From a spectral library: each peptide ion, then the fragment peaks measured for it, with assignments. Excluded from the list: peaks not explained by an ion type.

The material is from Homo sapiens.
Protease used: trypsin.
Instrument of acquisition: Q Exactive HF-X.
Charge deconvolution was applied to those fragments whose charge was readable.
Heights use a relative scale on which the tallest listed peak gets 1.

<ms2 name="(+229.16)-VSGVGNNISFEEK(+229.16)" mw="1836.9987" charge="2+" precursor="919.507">
<peak_mz>120.081 230.170 301.244 329.238 376.275 388.275 416.270 445.297 455.282 473.292 487.308 505.318 544.365 572.360 616.350 629.382 634.361 715.428 743.425 781.430 829.473 857.468 868.462 942.557 970.553 981.544 1039.570 1057.584 1095.589 1176.657 1186.644 1204.652 1209.631 1266.652 1492.754 1509.774</peak_mz>
<I>0.017 1.000 0.317 0.351 0.336 0.035 0.161 0.018 0.016 0.247 0.018 0.229 0.172 0.172 0.021 0.080 0.141 0.022 0.104 0.124 0.045 0.277 0.333 0.060 0.125 0.036 0.025 0.082 0.072 0.023 0.024 0.036 0.037 0.177 0.038 0.154</I>
<label>"imm. F" "whole tag" "a1+" "b1+" "y1+" "a2+" "b2+" "a3+" "b3-H2O+" "b3+" "y2-H2O+" "y2+" "a4+" "b4+" "y3-H2O+" "b5+" "y3+" "a6+" "b6+" "y4+" "a7+" "b7+" "y5+" "a8+" "b8+" "y6+" "b9-H2O+" "b9+" "y7+" "a10+" "b10-H2O+" "b10+" "y8+" "y9+" "y12-NH3+" "y12+"</label>
</ms2>
Confidence in the match: very high, 99%

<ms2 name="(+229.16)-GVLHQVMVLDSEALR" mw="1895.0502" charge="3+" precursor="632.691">
<peak_mz>101.071 110.071 158.093 175.119 200.140 203.121 217.082 228.135 230.171 231.117 266.125 271.177 287.195 288.119 358.266 359.240 386.260 471.350 499.345 575.316 608.409 636.404 690.343 736.468 764.462 803.428 835.536 846.504 863.531 902.495 977.548 994.572 1033.536 1132.606</peak_mz>
<I>0.206 0.699 0.062 0.336 0.055 0.061 0.047 0.040 0.425 0.053 0.052 0.041 0.077 0.046 0.112 0.104 0.387 0.112 0.890 0.379 0.221 0.771 0.153 0.153 1.000 0.242 0.081 0.052 0.264 0.227 0.040 0.040 0.338 0.157</I>
<label>"imm. Q" "imm. H" "y1-NH3+" "y1+" "internal QV-CO" "internal VM-CO" "internal SE" "internal QV" "whole tag" "internal VM" "internal HQ" "y2-NH3+" "b1+" "internal SEA" "a2+" "y3+" "b2+" "a3+" "b3+" "y5+" "a4+" "b4+" "y6+" "a5+" "b5+" "y7+" "a6+" "b6-NH3+" "b6+" "y8+" "b7-NH3+" "b7+" "y9+" "y10+"</label>
</ms2>
Confidence in the match: very high, 99%

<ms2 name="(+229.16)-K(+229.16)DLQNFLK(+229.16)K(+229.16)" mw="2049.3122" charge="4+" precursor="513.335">
<peak_mz>230.171 376.276 559.434 587.429 702.456 733.534 815.539 846.619 915.603 943.598 993.687 1029.647 1057.641 1107.730 1176.716 1204.712 1235.789 1317.794 1348.873 1463.900 1675.050 2050.322</peak_mz>
<I>0.117 0.051 0.023 0.015 0.262 0.012 0.034 0.026 0.032 0.069 0.033 0.017 0.086 0.048 0.034 0.046 0.037 0.024 0.080 0.029 0.012 1.000</I>
<label>"whole tag" "y1+" "a1+" "b1+" "b2+" "y2+" "b3+" "y3+" "a4+" "b4+" "y4+" "a5+" "b5+" "y5+" "a6+" "b6+" "y6+" "b7+" "y7+" "y8+" "b8+" "precursor+"</label>
</ms2>
Confidence in the match: very high, 99%

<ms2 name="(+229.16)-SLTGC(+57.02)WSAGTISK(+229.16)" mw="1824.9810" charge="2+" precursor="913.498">
<peak_mz>159.092 230.170 289.207 317.202 376.276 402.292 430.286 463.308 503.337 531.334 576.394 588.356 720.393 734.462 748.385 805.500 892.531 906.472 934.464 1021.498 1078.611 1092.534 1250.605 1295.660 1396.706 1825.991</peak_mz>
<I>0.045 0.812 0.062 0.189 0.276 0.045 0.125 0.230 0.035 0.088 0.067 0.052 0.068 0.121 0.110 0.108 0.115 0.047 0.076 0.078 0.061 0.059 0.057 0.063 0.057 1.000</I>
<label>"imm. W" "whole tag" "a1+" "b1+" "y1+" "a2+" "b2+" "y2+" "a3+" "b3+" "y3+" "b4+" "a5+" "y5+" "b5+" "y6+" "y7+" "a6+" "b6+" "b7+" "y8+" "b8+" "b10+" "y10+" "y11+" "precursor+"</label>
</ms2>
Confidence in the match: very high, 99%

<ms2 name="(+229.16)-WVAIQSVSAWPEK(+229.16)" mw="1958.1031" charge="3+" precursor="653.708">
<peak_mz>101.071 102.055 159.092 198.087 216.098 230.170 242.150 376.276 416.249 505.318 515.319 586.355 602.371 699.440 788.451 827.499 896.519 914.530 1082.622 1100.631</peak_mz>
<I>0.116 0.046 0.522 0.108 0.068 0.375 0.054 0.527 0.092 0.192 0.156 0.543 1.000 0.424 0.084 0.195 0.190 0.106 0.062 0.051</I>
<label>"imm. Q" "imm. E" "imm. W" "internal QS-H2O" "internal QS" "whole tag" "internal IQ" "y1+" "b1+" "y2+" "b2+" "b3+" "y3+" "b4+" "y4+" "b5+" "b6-H2O+" "b6+" "b8-H2O+" "b8+"</label>
</ms2>
Confidence in the match: very high, 99%

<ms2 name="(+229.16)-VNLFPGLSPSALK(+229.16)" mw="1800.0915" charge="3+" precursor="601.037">
<peak_mz>120.081 155.082 157.097 167.082 185.092 201.123 228.134 230.170 238.119 254.113 256.129 258.145 268.166 272.124 301.244 329.239 355.197 376.276 415.286 443.281 489.360 528.371 556.366 560.397 629.418 647.429 675.439 686.409 703.435 726.472 744.482 800.489 813.502 829.511 831.514 857.509 942.598 970.593 1029.629 1039.614 1057.624 1098.673</peak_mz>
<I>0.351 0.209 0.167 0.104 0.148 0.045 0.018 0.343 0.092 0.047 0.109 0.051 0.080 0.027 0.083 0.163 0.110 0.661 0.030 0.525 0.489 0.365 0.976 0.421 0.054 0.620 0.251 0.017 1.000 0.036 0.761 0.028 0.026 0.026 0.162 0.508 0.094 0.109 0.018 0.036 0.076 0.023</I>
<label>"imm. F" "internal PG" "internal SP-CO" "internal SP-H2O" "internal SP" "internal LS" "internal NL" "whole tag" "internal PSA-H2O" "internal SPS-H2O" "internal PSA" "internal GLS" "internal PGL" "internal SPS" "a1+" "b1+" "internal PGLS" "y1+" "a2+" "b2+" "y2+" "a3+" "b3+" "y3+" "y4-H2O+" "y4+" "a4+" "b4-NH3+" "b4+" "y5-H2O+" "y5+" "b5+" "y6-H2O+" "a6+" "y6+" "b6+" "a7+" "b7+" "a8+" "b8-H2O+" "b8+" "y9+"</label>
</ms2>
Confidence in the match: very high, 99%